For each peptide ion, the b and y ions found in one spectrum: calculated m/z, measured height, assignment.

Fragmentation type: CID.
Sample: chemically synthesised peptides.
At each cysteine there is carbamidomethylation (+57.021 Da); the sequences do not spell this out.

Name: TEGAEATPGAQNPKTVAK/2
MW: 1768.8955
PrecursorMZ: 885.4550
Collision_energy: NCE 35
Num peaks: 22
418.27 20 y4
488.20 20 b5
555.82 40 y11++
559.24 20 b6
606.34 40 y12++
641.86 140 y13++
643.41 90 y6
660.28 50 b7
706.38 20 y14++
741.90 20 y15++
757.46 50 y7
770.41 140 y16++
776.88 10 b16++
812.40 10 b17++
956.55 20 y9
1013.45 50 b11
1110.63 999 y11
1127.50 30 b12
1211.67 180 y12
1282.71 90 y13
1411.75 20 y14
1552.76 20 b16

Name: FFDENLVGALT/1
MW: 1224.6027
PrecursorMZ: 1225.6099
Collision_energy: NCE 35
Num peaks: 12
410.17 10 b3
539.21 10 b4
653.26 10 b5
687.40 10 y7
766.34 100 b6
816.45 10 y8
865.41 250 b7
922.43 50 b8
931.47 30 y9
993.47 350 b9
1078.54 60 y10
1106.55 999 b10

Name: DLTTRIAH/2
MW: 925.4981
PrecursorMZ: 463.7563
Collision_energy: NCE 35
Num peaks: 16
156.08 460 y1
227.11 100 y2
229.12 130 b2
299.18 30 y5++
330.17 60 b3
340.20 90 y3
349.70 460 y6++
386.22 20 b7++
406.24 589 y7++
431.21 60 b4
496.30 70 y4
587.31 90 b5
597.35 270 y5
698.39 619 y6
700.40 170 b6
771.44 999 b7

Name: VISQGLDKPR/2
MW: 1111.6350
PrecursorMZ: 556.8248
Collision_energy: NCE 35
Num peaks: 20
175.12 50 y1
213.16 110 b2
272.17 150 y2
300.19 30 b3
343.20 50 y6++
400.27 569 y3
407.23 60 y7++
428.25 30 b4
450.75 999 y8++
485.27 40 b5
507.29 230 y9++
515.29 180 y4
598.36 40 b6
628.38 90 y5
685.40 490 y6
713.38 240 b7
813.46 80 y7
841.48 30 b8
900.49 739 y8
938.53 30 b9

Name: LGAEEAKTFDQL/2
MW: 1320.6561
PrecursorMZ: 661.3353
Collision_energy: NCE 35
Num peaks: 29
242.15 90 b3
260.16 50 y2
371.19 80 b4
375.19 60 y3
376.20 20 y6++
400.71 20 b8++
411.72 20 y7++
474.25 10 b9++
476.24 20 y8++
500.24 120 b5
522.26 70 y4
531.76 170 b10++
540.76 180 y9++
571.27 190 b6
576.28 100 y10++
595.79 999 b11++
604.79 140 y11++
623.30 150 y5
699.37 160 b7
751.40 230 y6
800.41 80 b8
822.44 260 y7
947.48 210 b9
951.48 160 y8
1062.51 240 b10
1080.52 70 y9
1151.56 30 y10
1190.57 20 b11
1208.58 20 y11

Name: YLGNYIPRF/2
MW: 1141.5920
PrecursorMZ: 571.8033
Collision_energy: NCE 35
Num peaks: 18
277.15 260 b2
322.19 40 y2
334.18 50 b3
405.22 20 y6++
419.24 999 y3
433.73 10 y7++
448.22 110 b4
489.26 90 b8++
490.27 70 y8++
532.32 500 y4
611.28 150 b5
695.39 250 y5
724.37 250 b6
809.43 90 y6
821.42 10 b7
866.45 969 y7
977.52 30 b8
979.54 30 y8

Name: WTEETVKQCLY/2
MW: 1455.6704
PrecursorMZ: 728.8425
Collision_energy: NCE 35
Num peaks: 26
288.13 90 b2
295.17 110 y2
356.18 10 y5++
417.18 90 b3
437.72 20 b7++
455.20 90 y3
456.24 20 y7++
501.75 40 b8++
520.76 20 y8++
546.22 150 b4
581.76 180 b9++
583.25 160 y4
585.28 40 y9++
638.31 609 b10++
647.27 110 b5
711.35 999 y5
746.34 310 b6
810.42 280 y6
874.43 60 b7
911.47 310 y7
1002.49 170 b8
1040.51 180 y8
1162.52 210 b9
1169.55 300 y9
1270.60 50 y10
1275.60 70 b10

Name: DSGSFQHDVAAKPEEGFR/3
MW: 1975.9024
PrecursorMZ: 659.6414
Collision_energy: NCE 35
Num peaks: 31
347.12 20 b4
367.68 100 y6++
379.21 60 y3
431.72 50 y7++
467.24 20 y8++
494.19 20 b5
502.76 50 y9++
508.25 80 y4
522.72 10 b10++
552.30 240 y10++
609.81 50 y11++
622.25 50 b6
637.29 20 y5
678.34 180 y12++
734.35 999 y6
735.34 220 b14++
742.37 130 y13++
759.31 20 b7
799.86 20 b15++
815.90 180 y14++
859.42 70 y15++
862.44 30 y7
874.33 110 b8
887.93 160 y16++
933.48 30 y8
973.40 70 b9
1004.52 30 y9
1044.44 80 b10
1103.58 10 y10
1115.48 230 b11
1243.57 20 b12

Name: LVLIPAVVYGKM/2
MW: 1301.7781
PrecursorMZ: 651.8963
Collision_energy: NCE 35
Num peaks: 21
213.16 100 b2
326.24 280 b3
335.17 30 y3
432.74 50 y8++
439.33 270 b4
498.24 70 y4
545.82 30 y10++
577.37 30 b11++
595.35 30 y11++
597.31 50 y5
607.42 40 b6
696.37 20 y6
706.49 70 b7
767.41 10 y7
805.55 70 b8
864.46 999 y8
968.62 40 b9
977.55 130 y9
1025.64 40 b10
1090.63 290 y10
1153.73 40 b11

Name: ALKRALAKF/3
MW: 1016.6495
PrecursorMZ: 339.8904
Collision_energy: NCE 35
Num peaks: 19
157.12 260 b3++
166.09 120 y1
185.13 80 b2
235.17 20 b4++
270.68 10 b5++
313.22 20 b3
327.23 10 b6++
353.22 60 y6++
362.75 20 b7++
365.22 30 y3
417.27 999 y7++
426.79 380 b8++
469.32 30 b4
473.81 250 y8++
478.30 20 y4
540.36 70 b5
549.34 10 y5
653.45 30 b6
724.48 60 b7

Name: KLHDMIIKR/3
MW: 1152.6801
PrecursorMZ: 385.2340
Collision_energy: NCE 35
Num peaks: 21
175.12 270 y1
208.65 30 y3++
242.19 20 b2
247.64 30 b4++
265.19 40 y4++
303.21 90 y2
313.16 40 b5++
330.71 529 y5++
369.70 130 b6++
379.25 999 b3
416.30 240 y3
426.24 40 b7++
456.76 480 y7++
490.29 20 b8++
494.27 130 b4
513.30 519 y8++
529.38 70 y4
625.31 20 b5
660.42 40 y5
738.40 10 b6
775.45 30 y6